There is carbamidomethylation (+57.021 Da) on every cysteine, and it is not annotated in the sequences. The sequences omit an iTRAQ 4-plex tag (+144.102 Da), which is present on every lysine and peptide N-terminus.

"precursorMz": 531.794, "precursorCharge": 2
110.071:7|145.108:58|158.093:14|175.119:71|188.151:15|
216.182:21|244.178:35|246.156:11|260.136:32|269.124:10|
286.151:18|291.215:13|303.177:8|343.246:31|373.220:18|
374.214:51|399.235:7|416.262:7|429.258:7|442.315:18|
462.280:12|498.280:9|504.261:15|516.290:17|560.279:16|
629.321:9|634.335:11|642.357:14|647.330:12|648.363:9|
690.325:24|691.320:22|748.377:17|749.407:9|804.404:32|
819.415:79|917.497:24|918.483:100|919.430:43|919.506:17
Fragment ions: 145.108 = tag ion, 158.093 = y1-NH3, 175.119 = y1, 216.182 = a1, 244.178 = b1, 286.151 = y2-NH3, 303.177 = y2, 399.235 = y3-NH3, 416.262 = y3, 429.258 = b3, 498.280 = b4-H2O, 516.290 = b4, 629.321 = b5-H2O, 634.335 = y5, 647.330 = b5, 748.377 = y6, 819.415 = y7
Likeliest peptide: VANSMLQR (confident)
Formula: C41[13C]3H79N14[15N]O13S; Intensity explained: 42%; Bond coverage: 7 of 7; Neutral mass: 1061.573 Da; Order not shown by the fragments: none

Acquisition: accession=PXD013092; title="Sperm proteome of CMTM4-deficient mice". The specimen is from Mus musculus. Recorded for this sample: material: sperm; itraq mix: Cmtm4 knockout and wild type. The proteins had been digested by trypsin. Instrument | Q Exactive.